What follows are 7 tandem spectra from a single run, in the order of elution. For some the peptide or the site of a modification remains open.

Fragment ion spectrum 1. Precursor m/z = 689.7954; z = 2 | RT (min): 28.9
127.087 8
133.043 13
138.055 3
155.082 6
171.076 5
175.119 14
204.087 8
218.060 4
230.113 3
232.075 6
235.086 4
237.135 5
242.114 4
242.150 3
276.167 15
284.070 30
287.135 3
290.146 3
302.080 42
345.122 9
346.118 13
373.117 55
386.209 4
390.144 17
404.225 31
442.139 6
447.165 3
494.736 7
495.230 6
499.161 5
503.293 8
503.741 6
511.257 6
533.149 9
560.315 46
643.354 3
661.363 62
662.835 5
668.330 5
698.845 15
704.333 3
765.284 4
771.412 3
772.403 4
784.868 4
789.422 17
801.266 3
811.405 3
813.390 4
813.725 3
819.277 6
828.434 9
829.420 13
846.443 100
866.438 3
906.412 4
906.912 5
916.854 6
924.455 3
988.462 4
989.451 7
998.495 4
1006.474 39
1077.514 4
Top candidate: C[Pyro-carbamidomethyl]SAAC[Carbamidomethyl]GQTGVQTR
How sure: more likely than not, 70%
Could also be: something else (less likely, 30%)
Observed mass: 1377.576 Da
Peak assignments:
* 133.043 = immonium C(cam)
* 175.119 = y(1)
* 218.060 = int(C[Carbamidomethyl]G)
* 230.113 = int(QT)
* 232.075 = int(AC[Carbamidomethyl])
* 276.167 = y(2)
* 284.070 = b(3)-H2O
* 287.135 = int(GQT)
* 302.080 = b(3)
* 345.122 = a(4)
* 346.118 = int(C[Carbamidomethyl]GQ)
* 373.117 = b(4)
* 390.144 = int(SAAC[Carbamidomethyl])
* 404.225 = y(3)
* 447.165 = int(C[Carbamidomethyl]GQT)
* 494.736 = y(9)-H2O++
* 495.230 = y(9)-NH3++
* 503.293 = y(4)
* 503.741 = y(9)++
* 533.149 = b(5)
* 560.315 = y(5)
* 643.354 = y(6)-H2O
* 661.363 = y(6)
* 771.412 = y(7)-H2O
* 789.422 = y(7)
* 801.266 = b(8)-H2O
* 819.277 = b(8)
* 828.434 = y(8)-H2O
* 829.420 = y(8)-NH3
* 846.443 = y(8)
* 988.462 = y(9)-H2O
* 989.451 = y(9)-NH3
* 1006.474 = y(9)
* 1077.514 = y(10)

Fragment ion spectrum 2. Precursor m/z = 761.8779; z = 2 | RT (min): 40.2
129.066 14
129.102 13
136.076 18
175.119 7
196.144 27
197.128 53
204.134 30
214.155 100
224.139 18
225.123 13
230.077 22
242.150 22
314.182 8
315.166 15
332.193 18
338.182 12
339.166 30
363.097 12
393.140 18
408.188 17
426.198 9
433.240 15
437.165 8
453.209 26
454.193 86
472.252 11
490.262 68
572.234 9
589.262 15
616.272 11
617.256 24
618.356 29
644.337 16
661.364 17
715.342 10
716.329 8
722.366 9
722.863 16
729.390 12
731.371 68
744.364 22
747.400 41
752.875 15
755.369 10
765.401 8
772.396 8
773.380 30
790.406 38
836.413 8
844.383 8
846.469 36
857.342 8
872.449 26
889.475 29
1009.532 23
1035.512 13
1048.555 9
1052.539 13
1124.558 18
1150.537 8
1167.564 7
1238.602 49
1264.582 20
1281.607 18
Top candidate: QINDYVEK[Carbamyl]GTQGK
How sure: highly likely, 90%
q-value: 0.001; Species: Homo sapiens; Observed mass: 1521.741 Da; Order not fixed by the main ion series: Q1-I2, G12-K13
Peak assignments:
* 129.102 = y(1)-H2O
* 136.076 = immonium Y
* 204.134 = y(2)
* 214.155 = a(2)
* 224.139 = b(2)-H2O
* 225.123 = b(2)-NH3
* 230.077 = int(ND)
* 242.150 = b(2)
* 314.182 = y(3)-H2O
* 315.166 = y(3)-NH3
* 332.193 = y(3)
* 338.182 = b(3)-H2O
* 339.166 = b(3)-NH3
* 393.140 = int(NDY)
* 433.240 = y(4)
* 453.209 = b(4)-H2O
* 454.193 = b(4)-NH3
* 472.252 = y(5)-H2O
* 490.262 = y(5)
* 616.272 = b(5)-H2O
* 617.256 = b(5)-NH3
* 644.337 = y(6)-NH3
* 661.364 = y(6)
* 715.342 = b(6)-H2O
* 716.329 = b(6)-NH3
* 752.875 = prec-H2O++
* 772.396 = y(7)-H2O
* 773.380 = y(7)-NH3
* 790.406 = y(7)
* 844.383 = b(7)-H2O
* 872.449 = y(8)-NH3
* 889.475 = y(8)
* 1035.512 = y(9)-NH3
* 1052.539 = y(9)
* 1150.537 = y(10)-NH3
* 1167.564 = y(10)
* 1264.582 = y(11)-NH3
* 1281.607 = y(11)

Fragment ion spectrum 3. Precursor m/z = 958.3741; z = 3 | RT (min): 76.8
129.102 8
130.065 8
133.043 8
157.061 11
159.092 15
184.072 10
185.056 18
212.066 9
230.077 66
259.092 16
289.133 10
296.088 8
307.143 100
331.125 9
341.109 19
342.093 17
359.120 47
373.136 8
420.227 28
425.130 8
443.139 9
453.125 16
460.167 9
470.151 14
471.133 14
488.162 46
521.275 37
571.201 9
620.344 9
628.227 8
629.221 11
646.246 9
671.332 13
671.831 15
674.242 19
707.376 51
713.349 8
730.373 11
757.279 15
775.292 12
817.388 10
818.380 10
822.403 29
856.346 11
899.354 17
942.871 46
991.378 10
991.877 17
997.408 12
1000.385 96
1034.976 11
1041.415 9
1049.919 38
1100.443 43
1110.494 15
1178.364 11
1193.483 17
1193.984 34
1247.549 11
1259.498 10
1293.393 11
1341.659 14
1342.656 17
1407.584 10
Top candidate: N[Deamidated]NEEWTVDSC[Carbamidomethyl]TEC[Carbamidomethyl]HC[Carbamidomethyl]QN[Deamidated]SVTIC[Carbamidomethyl]K
How sure: more likely than not, 65%
Could also be: NN[Deamidated]EEWTVDSC[Carbamidomethyl]TEC[Carbamidomethyl]HC[Carbamidomethyl]QN[Deamidated]SVTIC[Carbamidomethyl]K (less likely, 30%)
The peaks do not settle the modification site.
Species: Homo sapiens; Observed mass: 2872.100 Da
Peak assignments (best match):
* 129.102 = y(1)-H2O
* 133.043 = immonium C(cam)
* 159.092 = immonium W
* 212.066 = b(2)-H2O
* 230.077 = b(2)
* 259.092 = int(EE)
* 289.133 = y(2)-H2O
* 307.143 = y(2)
* 331.125 = a(3)
* 341.109 = b(3)-H2O
* 342.093 = b(3)-NH3
* 359.120 = b(3)
* 373.136 = int(NEE)
* 420.227 = y(3)
* 460.167 = a(4)
* 470.151 = b(4)-H2O
* 471.133 = b(4)-NH3
* 488.162 = b(4)
* 521.275 = y(4)
* 620.344 = y(5)
* 646.246 = a(5)
* 674.242 = b(5)
* 707.376 = y(6)
* 757.279 = b(6)-H2O
* 775.292 = b(6)
* 822.403 = y(7)
* 856.346 = b(7)-H2O
* 899.354 = y(14)++
* 942.871 = y(15)++
* 991.378 = y(16)-H2O++
* 991.877 = y(16)-NH3++
* 1000.385 = y(16)++
* 1041.415 = y(17)-NH3++
* 1049.919 = y(17)++
* 1100.443 = y(18)++
* 1110.494 = y(9)
* 1193.483 = y(19)++
* 1193.984 = y(19)++ isotope
* 1247.549 = y(10)
* 1407.584 = y(11)

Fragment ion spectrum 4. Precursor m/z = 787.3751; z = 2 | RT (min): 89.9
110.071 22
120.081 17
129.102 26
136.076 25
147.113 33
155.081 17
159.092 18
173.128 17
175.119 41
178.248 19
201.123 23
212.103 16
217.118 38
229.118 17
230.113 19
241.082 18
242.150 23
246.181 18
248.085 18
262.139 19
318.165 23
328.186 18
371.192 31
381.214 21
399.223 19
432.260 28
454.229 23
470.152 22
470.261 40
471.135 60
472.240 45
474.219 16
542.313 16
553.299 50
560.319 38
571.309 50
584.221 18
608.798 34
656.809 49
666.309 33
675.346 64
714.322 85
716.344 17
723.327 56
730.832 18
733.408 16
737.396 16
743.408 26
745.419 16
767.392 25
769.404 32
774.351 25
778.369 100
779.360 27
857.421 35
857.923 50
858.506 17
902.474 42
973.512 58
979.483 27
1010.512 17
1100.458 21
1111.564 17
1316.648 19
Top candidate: QEDDLANIN[Deamidated]QWVK
How sure: almost certain, 98%
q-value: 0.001; Species: Homo sapiens; Observed mass: 1572.736 Da; Order not fixed by the main ion series: Q1-E2, D3-L5, N7-I8
Peak assignments:
* 129.102 = y(1)-H2O
* 147.113 = y(1)
* 159.092 = immonium W
* 230.113 = a(2)
* 241.082 = b(2)-NH3
* 246.181 = y(2)
* 432.260 = y(3)
* 470.152 = b(4)-H2O
* 471.135 = b(4)-NH3
* 560.319 = y(4)
* 584.221 = b(5)-NH3
* 675.346 = y(5)
* 778.369 = prec-H2O++
* 902.474 = y(7)
* 973.512 = y(8)
* 1316.648 = y(11)

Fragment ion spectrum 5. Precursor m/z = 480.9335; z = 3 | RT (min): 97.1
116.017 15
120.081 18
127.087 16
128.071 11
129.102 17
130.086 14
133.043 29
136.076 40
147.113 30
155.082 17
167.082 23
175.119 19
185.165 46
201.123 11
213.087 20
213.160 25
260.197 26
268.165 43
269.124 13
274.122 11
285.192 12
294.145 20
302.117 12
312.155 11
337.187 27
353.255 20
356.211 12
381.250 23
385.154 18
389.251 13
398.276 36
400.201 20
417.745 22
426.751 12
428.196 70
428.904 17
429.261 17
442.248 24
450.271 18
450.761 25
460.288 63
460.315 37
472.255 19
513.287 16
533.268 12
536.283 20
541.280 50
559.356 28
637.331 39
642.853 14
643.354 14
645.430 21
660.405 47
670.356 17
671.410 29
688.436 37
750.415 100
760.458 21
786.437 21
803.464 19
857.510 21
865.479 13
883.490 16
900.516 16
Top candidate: IPGLC[Carbamidomethyl]PDGK[Carbamyl]SILK
How sure: highly likely, 90%
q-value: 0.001; Species: Homo sapiens; Observed mass: 1439.779 Da; Order not fixed by the main ion series: I1-G3, G8-K9, S10-I11
Peak assignments:
* 129.102 = y(1)-H2O
* 130.086 = y(1)-NH3
* 133.043 = immonium C(cam)
* 147.113 = y(1)
* 260.197 = y(2)
* 268.165 = b(3)
* 353.255 = a(4)
* 381.250 = b(4)
* 428.196 = int(PGLC[Carbamidomethyl])
* 442.248 = y(8)-NH3++
* 450.761 = y(8)++
* 460.315 = y(4)
* 513.287 = a(5)
* 541.280 = b(5)
* 671.410 = y(6)-NH3
* 688.436 = y(6)
* 786.437 = y(7)-NH3
* 803.464 = y(7)
* 883.490 = y(8)-NH3
* 900.516 = y(8)

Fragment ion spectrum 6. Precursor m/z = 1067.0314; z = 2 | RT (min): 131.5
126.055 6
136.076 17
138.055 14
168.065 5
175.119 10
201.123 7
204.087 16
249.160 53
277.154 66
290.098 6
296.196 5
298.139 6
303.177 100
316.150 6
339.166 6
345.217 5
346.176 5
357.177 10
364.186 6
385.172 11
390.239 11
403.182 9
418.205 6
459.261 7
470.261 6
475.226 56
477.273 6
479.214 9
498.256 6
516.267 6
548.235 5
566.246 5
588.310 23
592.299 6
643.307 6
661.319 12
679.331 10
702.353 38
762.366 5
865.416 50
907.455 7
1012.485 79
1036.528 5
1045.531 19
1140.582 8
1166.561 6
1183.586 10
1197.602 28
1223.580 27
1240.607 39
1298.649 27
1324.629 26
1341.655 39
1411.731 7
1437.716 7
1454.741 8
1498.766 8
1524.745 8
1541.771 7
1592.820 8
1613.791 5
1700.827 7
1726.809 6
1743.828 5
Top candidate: IYLSDSLTGK[Carbamyl]FYNIGDQR
How sure: highly likely, 90%
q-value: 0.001; Species: Homo sapiens; Observed mass: 2132.048 Da; Order not fixed by the main ion series: I1-Y2
Peak assignments:
* 136.076 = immonium Y
* 175.119 = y(1)
* 201.123 = int(LS)
* 249.160 = a(2)
* 277.154 = b(2)
* 290.098 = int(SDS)
* 298.139 = int(LSD-H2O)
* 303.177 = y(2)
* 316.150 = int(LSD)
* 346.176 = int(YLS-H2O)
* 364.186 = int(YLS)
* 390.239 = b(3)
* 403.182 = int(LSDS)
* 418.205 = y(3)
* 459.261 = b(4)-H2O
* 475.226 = y(4)
* 477.273 = b(4)
* 479.214 = int(YLSD)
* 588.310 = y(5)
* 592.299 = b(5)
* 661.319 = b(6)-H2O
* 679.331 = b(6)
* 702.353 = y(6)
* 865.416 = y(7)
* 1012.485 = y(8)
* 1166.561 = y(9)-NH3
* 1183.586 = y(9)
* 1223.580 = y(10)-NH3
* 1240.607 = y(10)
* 1324.629 = y(11)-NH3
* 1341.655 = y(11)
* 1437.716 = y(12)-NH3
* 1454.741 = y(12)
* 1524.745 = y(13)-NH3
* 1541.771 = y(13)
* 1726.809 = y(15)-NH3
* 1743.828 = y(15)

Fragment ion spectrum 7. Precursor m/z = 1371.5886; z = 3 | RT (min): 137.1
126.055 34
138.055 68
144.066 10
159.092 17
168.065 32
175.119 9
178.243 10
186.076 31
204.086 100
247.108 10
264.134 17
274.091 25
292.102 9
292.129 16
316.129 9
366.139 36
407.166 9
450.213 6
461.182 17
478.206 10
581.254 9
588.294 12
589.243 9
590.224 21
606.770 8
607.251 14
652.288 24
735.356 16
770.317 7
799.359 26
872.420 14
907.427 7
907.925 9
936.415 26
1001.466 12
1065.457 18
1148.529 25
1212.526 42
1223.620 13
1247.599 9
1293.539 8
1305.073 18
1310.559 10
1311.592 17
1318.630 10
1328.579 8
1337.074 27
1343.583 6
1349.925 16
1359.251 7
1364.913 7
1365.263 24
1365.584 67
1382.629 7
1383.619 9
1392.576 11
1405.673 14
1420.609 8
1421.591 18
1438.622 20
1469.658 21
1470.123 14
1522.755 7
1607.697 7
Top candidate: QYWEYQFQHQPSQEEC[Carbamidomethyl]EGSSLSAVFEHFAMM[Oxidation]QR selected as M+2
How sure: highly likely, 90%
Could also be: QYWEYQFQHQPSQEEC[Carbamidomethyl]EGSSLSAVFEHFAM[Oxidation]MQR selected as M+2 (less likely, 5%)
The peaks do not settle the modification site.
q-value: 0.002; Species: Homo sapiens; Observed mass: 4111.744 Da (M+2 peak); Order not fixed by the main ion series: Q1-Y2, Q6-H9, P11-E17, G18-L21, M31-Q32
Peak assignments (best match):
* 159.092 = immonium W
* 175.119 = y(1)
* 264.134 = a(2)
* 292.129 = b(2)
* 316.129 = int(WE)
* 450.213 = y(3)
* 461.182 = b(3)-NH3
* 478.206 = b(3)
* 581.254 = y(4)
* 588.294 = y(5)-CH4SO
* 589.243 = b(4)-H2O
* 590.224 = b(4)-NH3
* 606.770 = y(9)++
* 607.251 = b(4)
* 652.288 = y(5)
* 735.356 = y(6)-CH4SO
* 770.317 = b(5)
* 799.359 = y(6)
* 872.420 = y(7)-CH4SO
* 907.427 = y(16)++
* 907.925 = y(16)++ isotope
* 936.415 = y(7)
* 1001.466 = y(8)-CH4SO
* 1065.457 = y(8)
* 1148.529 = y(9)-CH4SO
* 1212.526 = y(9)
* 1247.599 = y(10)-CH4SO
* 1293.539 = b(9)-NH3
* 1305.073 = y(23)-CH4SO++
* 1310.559 = b(9)
* 1311.592 = y(10)
* 1318.630 = y(11)-CH4SO
* 1328.579 = y(23)-NH3++
* 1337.074 = y(23)++
* 1364.913 = prec-H2O+++
* 1365.263 = prec-NH3+++
* 1382.629 = y(11)
* 1392.576 = y(24)-NH3++
* 1405.673 = y(12)-CH4SO
* 1420.609 = b(10)-H2O
* 1421.591 = b(10)-NH3
* 1438.622 = b(10)
* 1469.658 = y(12)

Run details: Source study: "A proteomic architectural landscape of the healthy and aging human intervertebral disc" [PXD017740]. The sample is from Homo sapiens. Proteins were subjected to digestion with trypsin. The instrument was Orbitrap Fusion Lumos, and the fragmentation method was HCD.